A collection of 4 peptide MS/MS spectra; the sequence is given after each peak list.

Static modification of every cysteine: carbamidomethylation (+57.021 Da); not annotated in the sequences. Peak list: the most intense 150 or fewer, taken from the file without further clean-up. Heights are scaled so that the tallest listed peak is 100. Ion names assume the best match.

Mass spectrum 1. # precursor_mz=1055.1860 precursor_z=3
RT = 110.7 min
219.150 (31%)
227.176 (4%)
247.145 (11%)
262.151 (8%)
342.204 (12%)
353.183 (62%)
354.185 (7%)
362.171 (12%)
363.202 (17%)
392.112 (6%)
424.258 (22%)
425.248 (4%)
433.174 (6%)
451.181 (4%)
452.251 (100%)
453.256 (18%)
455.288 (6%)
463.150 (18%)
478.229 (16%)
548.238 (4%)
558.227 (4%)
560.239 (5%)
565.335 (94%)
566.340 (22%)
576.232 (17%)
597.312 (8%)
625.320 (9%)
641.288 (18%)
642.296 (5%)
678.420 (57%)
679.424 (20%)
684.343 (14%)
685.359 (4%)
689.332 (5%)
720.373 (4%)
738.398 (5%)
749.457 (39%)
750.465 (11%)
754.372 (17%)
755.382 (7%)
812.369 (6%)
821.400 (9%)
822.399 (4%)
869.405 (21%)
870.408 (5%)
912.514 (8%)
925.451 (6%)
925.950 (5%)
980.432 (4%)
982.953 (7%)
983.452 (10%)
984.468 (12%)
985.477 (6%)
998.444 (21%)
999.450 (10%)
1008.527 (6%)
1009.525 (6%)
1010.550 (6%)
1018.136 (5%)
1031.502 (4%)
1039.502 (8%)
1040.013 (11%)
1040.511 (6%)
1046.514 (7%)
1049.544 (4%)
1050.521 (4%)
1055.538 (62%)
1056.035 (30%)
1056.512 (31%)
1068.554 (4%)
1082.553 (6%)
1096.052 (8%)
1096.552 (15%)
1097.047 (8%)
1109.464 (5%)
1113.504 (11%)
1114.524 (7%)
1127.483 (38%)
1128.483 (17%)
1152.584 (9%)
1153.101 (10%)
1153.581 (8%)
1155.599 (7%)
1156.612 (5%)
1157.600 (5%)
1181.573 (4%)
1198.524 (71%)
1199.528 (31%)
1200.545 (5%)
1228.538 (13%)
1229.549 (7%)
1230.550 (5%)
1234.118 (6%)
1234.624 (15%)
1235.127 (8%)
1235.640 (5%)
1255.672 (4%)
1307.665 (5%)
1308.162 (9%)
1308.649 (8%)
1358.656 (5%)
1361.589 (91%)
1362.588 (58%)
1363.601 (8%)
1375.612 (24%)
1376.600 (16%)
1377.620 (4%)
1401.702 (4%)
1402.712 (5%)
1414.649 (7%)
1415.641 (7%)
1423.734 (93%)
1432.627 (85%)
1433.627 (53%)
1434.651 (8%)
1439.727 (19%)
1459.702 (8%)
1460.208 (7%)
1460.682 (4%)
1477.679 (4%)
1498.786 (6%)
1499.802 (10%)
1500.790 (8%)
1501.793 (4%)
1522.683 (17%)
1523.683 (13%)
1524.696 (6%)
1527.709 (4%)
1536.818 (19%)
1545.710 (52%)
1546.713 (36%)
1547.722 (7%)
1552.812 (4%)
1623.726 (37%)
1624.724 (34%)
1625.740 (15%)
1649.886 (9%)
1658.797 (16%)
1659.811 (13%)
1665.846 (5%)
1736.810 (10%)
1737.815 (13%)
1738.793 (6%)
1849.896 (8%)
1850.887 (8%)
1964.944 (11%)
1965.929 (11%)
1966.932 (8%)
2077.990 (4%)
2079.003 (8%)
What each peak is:
* 1623.726 = y13
* 1624.724 = y13 iso1
* 219.150 = a2
* 1375.612 = y11
* 1522.683 = y12
* 1234.624 = y20²⁺ iso1
* 1096.552 = y18²⁺ iso1
* 1625.740 = y13 iso2
* 684.343 = y6
* 1228.538 = y10
* 1737.815 = y14 iso1
* 1523.683 = y12 iso1
* 362.171 = b3
* 984.468 = y8
* 1113.504 = y9
* 247.145 = b2
* 1964.944 = y16
* 983.452 = y16²⁺ iso1
* 1736.810 = y14
* 821.400 = y7
* 1152.584 = y19²⁺
* 1308.162 = y21²⁺ iso1
* 1097.047 = y18²⁺ iso2
* 2079.003 = y17 iso1
* 1850.887 = y15 iso1
* 1849.896 = y15
* 1039.502 = y17²⁺
* 597.312 = y5
* 1235.127 = y20²⁺ iso2
* 1096.052 = y18²⁺
* 982.953 = y16²⁺
* 1229.549 = y10 iso1
* 925.451 = y15²⁺
* 1234.118 = y20²⁺
* 812.369 = y13²⁺
* 985.477 = y8 iso1
* 1524.696 = y12 iso2
* 1307.665 = y21²⁺
* 1230.550 = y10 iso2
* 925.950 = y15²⁺ iso1
* 822.399 = y7 iso1
* 1401.702 = y23²⁺
* 1068.554 = b9-H2O
* 2077.990 = y17
Ranked matches: {"FVDSTFYLLLDLITFFDEYHSGHIDR": 0.99}
Modified residues: none
Formula: C150H211N33O43
Taxon: Homo sapiens
Order not shown by the fragments: F1-V2, S4-T5, G22-R26

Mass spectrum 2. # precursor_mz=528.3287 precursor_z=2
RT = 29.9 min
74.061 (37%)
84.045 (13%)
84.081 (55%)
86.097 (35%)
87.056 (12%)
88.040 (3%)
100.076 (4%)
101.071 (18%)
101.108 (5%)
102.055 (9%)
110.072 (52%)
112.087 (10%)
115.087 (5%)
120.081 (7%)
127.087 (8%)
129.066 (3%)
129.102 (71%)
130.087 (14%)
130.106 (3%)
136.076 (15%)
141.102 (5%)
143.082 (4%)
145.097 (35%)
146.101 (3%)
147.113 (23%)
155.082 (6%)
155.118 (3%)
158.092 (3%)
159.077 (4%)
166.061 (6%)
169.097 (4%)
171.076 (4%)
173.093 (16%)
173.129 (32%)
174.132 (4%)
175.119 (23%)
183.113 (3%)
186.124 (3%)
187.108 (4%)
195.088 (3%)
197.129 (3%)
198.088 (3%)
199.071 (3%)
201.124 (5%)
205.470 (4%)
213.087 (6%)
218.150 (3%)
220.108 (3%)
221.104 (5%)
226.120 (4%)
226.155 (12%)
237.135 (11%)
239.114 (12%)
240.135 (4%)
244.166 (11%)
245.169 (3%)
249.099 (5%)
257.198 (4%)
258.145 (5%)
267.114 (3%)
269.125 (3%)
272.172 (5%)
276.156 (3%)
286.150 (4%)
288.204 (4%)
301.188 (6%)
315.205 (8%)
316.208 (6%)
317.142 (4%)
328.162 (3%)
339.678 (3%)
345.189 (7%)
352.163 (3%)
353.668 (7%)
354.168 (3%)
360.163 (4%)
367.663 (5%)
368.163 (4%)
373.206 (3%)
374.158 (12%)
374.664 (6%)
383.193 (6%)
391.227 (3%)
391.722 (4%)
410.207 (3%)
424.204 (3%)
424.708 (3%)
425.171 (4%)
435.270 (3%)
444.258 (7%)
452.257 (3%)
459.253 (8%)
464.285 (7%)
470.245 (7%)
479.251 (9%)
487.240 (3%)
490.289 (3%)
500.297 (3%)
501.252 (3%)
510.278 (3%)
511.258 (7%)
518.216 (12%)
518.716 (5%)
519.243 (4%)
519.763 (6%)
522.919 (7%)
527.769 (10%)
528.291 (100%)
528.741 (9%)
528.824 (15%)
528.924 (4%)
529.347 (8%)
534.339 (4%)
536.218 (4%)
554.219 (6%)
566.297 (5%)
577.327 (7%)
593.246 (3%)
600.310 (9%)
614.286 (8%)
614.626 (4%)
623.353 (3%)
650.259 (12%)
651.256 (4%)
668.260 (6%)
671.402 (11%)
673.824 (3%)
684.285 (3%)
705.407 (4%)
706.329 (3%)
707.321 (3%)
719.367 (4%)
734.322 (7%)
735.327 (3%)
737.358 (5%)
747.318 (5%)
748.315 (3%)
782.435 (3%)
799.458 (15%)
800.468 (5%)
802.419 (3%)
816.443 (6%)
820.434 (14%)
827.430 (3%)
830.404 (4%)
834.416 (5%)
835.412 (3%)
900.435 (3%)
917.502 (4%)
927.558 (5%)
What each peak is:
* 84.081 = immonium K-NH3
* 110.072 = immonium H
* 86.097 = immonium L/I
* 175.119 = y1
* 101.071 = immonium Q
* 799.458 = y6
* 84.045 = immonium Q-NH3
* 671.402 = y5
* 112.087 = immonium R-NH3
* 464.285 = y7²⁺
* 120.081 = immonium F
* 101.108 = a1
* 800.468 = y6 iso1
* 927.558 = y7
* 391.722 = y6-NH3²⁺
* 257.198 = b2
* 534.339 = y4
* 288.204 = y2
* 782.435 = y6-NH3
* 158.092 = y1-NH3
* 435.270 = y3
Ranked matches: {"KKQHVFLR": 0.99}
Modified residues: none
Formula: C49H82N16O10
Taxon: Homo sapiens
Order not shown by the fragments: none

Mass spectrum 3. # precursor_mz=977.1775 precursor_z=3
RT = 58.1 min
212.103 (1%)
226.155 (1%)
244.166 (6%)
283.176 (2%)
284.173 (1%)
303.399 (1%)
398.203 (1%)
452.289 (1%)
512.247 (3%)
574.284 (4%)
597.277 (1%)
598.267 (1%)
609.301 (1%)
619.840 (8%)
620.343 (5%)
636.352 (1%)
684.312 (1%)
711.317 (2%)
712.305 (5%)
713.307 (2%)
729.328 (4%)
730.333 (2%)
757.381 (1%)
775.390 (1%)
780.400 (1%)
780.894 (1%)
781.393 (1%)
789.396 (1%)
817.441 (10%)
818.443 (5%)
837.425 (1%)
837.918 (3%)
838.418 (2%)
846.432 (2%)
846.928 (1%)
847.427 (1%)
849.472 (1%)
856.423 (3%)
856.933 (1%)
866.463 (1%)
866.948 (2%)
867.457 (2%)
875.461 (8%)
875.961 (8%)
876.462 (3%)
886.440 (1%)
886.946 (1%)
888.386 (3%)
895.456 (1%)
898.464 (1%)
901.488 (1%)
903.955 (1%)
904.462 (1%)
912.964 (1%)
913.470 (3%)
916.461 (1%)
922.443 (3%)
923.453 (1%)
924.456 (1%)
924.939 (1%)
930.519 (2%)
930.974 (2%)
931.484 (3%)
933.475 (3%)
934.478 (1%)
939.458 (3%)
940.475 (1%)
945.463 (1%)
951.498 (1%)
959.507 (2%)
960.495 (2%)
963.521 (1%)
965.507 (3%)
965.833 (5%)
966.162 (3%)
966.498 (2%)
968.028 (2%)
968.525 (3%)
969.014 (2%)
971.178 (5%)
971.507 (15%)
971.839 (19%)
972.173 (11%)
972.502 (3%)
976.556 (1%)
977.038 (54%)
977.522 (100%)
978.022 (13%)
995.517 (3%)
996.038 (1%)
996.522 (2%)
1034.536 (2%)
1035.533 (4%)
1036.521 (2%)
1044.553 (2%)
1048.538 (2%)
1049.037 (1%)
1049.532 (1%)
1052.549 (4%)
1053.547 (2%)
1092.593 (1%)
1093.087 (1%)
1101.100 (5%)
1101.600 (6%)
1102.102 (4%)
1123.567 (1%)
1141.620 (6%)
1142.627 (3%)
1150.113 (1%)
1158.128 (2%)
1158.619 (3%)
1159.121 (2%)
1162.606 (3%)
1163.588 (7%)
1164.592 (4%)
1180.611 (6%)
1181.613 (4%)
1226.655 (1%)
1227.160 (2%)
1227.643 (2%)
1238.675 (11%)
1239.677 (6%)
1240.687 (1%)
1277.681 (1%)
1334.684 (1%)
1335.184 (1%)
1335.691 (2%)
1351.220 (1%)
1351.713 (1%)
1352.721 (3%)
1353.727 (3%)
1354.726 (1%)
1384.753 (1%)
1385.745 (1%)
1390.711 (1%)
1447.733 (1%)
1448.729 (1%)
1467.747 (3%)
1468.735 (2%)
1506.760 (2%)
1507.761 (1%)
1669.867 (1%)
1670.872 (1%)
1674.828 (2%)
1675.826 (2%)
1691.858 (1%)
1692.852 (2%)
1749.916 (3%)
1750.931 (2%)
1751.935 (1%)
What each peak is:
* 971.839 = p-NH3³⁺ iso1
* 971.507 = p-NH3³⁺
* 972.173 = p-NH3³⁺ iso2
* 1238.675 = y12
* 817.441 = y8
* 875.461 = y17²⁺
* 619.840 = y12²⁺
* 875.961 = y17²⁺ iso1
* 1163.588 = b10-NH3
* 244.166 = y2
* 1141.620 = y11
* 1180.611 = b10
* 1239.677 = y12 iso1
* 1101.600 = y21²⁺ iso1
* 1101.100 = y21²⁺
* 712.305 = b6-NH3
* 971.178 = p-H2O³⁺
* 818.443 = y8 iso1
* 620.343 = y12²⁺ iso1
* 1052.549 = b9
* 574.284 = int PSSSSK
* 729.328 = b6
* 1164.592 = b10-NH3 iso1
* 1181.613 = b10 iso1
* 1035.533 = b9-NH3
* 1102.102 = y21²⁺ iso2
* 1352.721 = y13
* 1142.627 = y11 iso1
* 837.918 = b15-NH3²⁺
* 1749.916 = y17
* 972.502 = p-NH3³⁺ iso3
* 922.443 = b8-NH3
* 876.462 = y17²⁺ iso2
* 512.247 = int PGKDN
* 1162.606 = b10-H2O
* 1467.747 = y14
* 931.484 = y18-NH3²⁺ iso1
* 939.458 = b8
* 1353.727 = y13 iso1
* 1750.931 = y17 iso1
* 711.317 = b6-H2O
* 930.974 = y18-NH3²⁺
* 1048.538 = b19-NH3²⁺
* 1674.828 = b15-NH3
* 1227.160 = y23²⁺ iso1
* 1158.128 = y22²⁺
* 838.418 = b15-NH3²⁺ iso1
* 866.948 = y17-NH3²⁺
* 283.176 = int PGK
* 1053.547 = b9 iso1
* 930.519 = y9
* 713.307 = b6-NH3 iso1
* 1034.536 = b9-H2O
* 1675.826 = b15-NH3 iso1
* 1692.852 = b15 iso1
* 730.333 = b6 iso1
* 846.432 = b15²⁺
* 867.457 = y17-NH3²⁺ iso1
* 1049.037 = b19-NH3²⁺ iso1
* 609.301 = int PGKDNP
* 598.267 = b5-NH3
* 780.894 = b14-NH3²⁺
* 923.453 = b8-NH3 iso1
* 1240.687 = y12 iso2
* 1691.858 = b15
* 837.425 = b15-H2O²⁺
* 226.155 = y2-H2O
* 1226.655 = y23²⁺
* 847.427 = b15²⁺ iso2
* 1092.593 = y21-NH3²⁺
* 398.203 = int PGKD
* 996.038 = y19²⁺
* 212.103 = b2-H2O
* 1354.726 = y13 iso2
* 866.463 = y17-H2O²⁺
* 924.456 = b8-NH3 iso2
* 597.277 = b5-H2O
* 886.946 = b16-NH3²⁺ iso1
* 1334.684 = b12
* 789.396 = b14²⁺
* 452.289 = int PLLQ
* 1751.935 = y17 iso2
* 886.440 = b16-NH3²⁺
* 781.393 = b14-NH3²⁺ iso1
* 846.928 = b15²⁺ iso1
* 1049.532 = b19-NH3²⁺ iso2
* 780.400 = b14-H2O²⁺
* 1093.087 = y21-NH3²⁺ iso1
Ranked matches: {"QTFTHNPLLQPGKDNPPNIPSSSSKPK": 0.99}
Modified residues: none
Formula: C129H205N37O41
Taxon: Homo sapiens
Order not shown by the fragments: Q1-T4, P7-L8, P11-G12, P17-N18, P20-K25, P26-K27

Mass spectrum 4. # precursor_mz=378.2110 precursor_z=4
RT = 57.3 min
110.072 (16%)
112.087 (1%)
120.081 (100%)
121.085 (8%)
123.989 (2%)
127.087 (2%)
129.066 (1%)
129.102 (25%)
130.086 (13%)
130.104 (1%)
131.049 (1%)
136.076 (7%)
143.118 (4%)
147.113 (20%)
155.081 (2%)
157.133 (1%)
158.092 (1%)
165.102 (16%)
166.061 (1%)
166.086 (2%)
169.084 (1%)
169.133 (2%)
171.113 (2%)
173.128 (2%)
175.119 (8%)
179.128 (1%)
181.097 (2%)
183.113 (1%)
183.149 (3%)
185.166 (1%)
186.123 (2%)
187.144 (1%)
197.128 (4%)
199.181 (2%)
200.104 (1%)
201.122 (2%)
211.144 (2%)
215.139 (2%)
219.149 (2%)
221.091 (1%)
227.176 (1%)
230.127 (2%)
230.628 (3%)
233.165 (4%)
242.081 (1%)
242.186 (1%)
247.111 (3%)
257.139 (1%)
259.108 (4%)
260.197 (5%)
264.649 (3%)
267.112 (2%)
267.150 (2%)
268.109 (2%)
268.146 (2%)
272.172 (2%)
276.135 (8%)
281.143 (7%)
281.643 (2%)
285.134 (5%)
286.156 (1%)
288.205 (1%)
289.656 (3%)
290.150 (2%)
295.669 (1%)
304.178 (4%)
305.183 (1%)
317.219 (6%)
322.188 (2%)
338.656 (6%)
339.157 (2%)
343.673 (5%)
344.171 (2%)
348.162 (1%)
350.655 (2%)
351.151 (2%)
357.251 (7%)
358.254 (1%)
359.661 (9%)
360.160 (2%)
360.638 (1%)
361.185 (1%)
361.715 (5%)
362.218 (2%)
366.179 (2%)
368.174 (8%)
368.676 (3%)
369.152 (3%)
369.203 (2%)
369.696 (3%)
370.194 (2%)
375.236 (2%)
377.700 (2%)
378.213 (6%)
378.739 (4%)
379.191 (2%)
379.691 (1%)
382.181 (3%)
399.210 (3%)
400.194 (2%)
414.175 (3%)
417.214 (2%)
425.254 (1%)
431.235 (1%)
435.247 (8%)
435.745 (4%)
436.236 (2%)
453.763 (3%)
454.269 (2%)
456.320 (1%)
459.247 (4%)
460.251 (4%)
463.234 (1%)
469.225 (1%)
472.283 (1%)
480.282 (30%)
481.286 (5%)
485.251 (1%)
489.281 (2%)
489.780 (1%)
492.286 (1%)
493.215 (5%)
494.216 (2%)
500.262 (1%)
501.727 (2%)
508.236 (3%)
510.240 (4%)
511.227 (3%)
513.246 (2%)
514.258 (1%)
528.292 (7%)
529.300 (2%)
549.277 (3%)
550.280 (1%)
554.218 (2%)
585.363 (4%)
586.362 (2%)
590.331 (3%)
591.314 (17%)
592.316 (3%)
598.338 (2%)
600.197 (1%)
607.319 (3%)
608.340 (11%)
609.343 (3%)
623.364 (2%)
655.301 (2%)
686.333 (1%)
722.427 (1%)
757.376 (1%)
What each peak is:
* 120.081 = immonium F
* 129.102 = y1-H2O
* 147.113 = y1
* 110.072 = immonium H
* 130.086 = y1-NH3
* 435.247 = y7²⁺
* 121.085 = immonium F iso1
* 357.251 = y3
* 378.213 = p⁴⁺
* 361.715 = y6²⁺
* 260.197 = y2
* 510.240 = b4-H2O
* 435.745 = y7²⁺ iso1
* 585.363 = y5
* 399.210 = int RNQ
* 414.175 = int FHE
* 382.181 = b3-H2O
* 511.227 = b4-NH3
* 513.246 = int FHEV
* 400.194 = b3
* 586.362 = y5 iso1
* 362.218 = y6²⁺ iso1
* 366.179 = int HEV
* 112.087 = immonium R-NH3
* 456.320 = y4
* 179.128 = y3²⁺
* 722.427 = y6
* 286.156 = b2
* 463.234 = b7²⁺
* 242.186 = y2-H2O
* 130.104 = y1-H2O iso1
* 358.254 = y3 iso1
Ranked matches: {"ERNQIFHEVPLK": 0.99}
Modified residues: none
Formula: C68H108N20O19
Taxon: Homo sapiens
Order not shown by the fragments: E1-R2, Q4-I5

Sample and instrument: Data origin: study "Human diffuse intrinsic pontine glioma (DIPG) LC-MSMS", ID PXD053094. organism=Homo sapiens. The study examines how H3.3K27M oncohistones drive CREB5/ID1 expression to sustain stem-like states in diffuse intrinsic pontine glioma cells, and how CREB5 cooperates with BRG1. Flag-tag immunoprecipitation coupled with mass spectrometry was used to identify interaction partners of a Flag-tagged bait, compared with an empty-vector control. Sample details: material: anti-Flag immunoprecipitate from whole-cell lysate; extract: Flag affinity pull-down, SDS-PAGE gel bands. Cleavage enzyme: trypsin. How were the spectra acquired? On Q Exactive HF, using HCD.